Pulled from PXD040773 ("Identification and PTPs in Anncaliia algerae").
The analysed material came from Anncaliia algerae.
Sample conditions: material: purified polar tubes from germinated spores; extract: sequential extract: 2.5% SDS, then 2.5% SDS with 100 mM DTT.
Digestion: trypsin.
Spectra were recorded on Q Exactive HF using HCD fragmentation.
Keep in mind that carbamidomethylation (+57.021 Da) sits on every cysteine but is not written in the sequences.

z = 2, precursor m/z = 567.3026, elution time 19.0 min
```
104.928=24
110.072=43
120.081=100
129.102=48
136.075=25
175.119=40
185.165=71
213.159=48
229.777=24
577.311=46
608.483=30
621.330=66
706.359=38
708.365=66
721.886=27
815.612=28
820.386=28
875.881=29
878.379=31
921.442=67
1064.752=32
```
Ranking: {"VLTNEMASIR": "99%"}
Mods: none
Mass error: -0.3 ppm
Intensity explained: 37%
Bond coverage: 5 of 9
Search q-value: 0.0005
Protein: 26S proteasome regulatory subunit 6A (H312_01454, A0A059F237)
Taxon: Anncaliia algerae
Explained peaks: 175.119 y(1); 185.165 a(2); 213.159 b(2); 577.311 y(5); 706.359 y(6); 820.386 y(7); 921.442 y(8)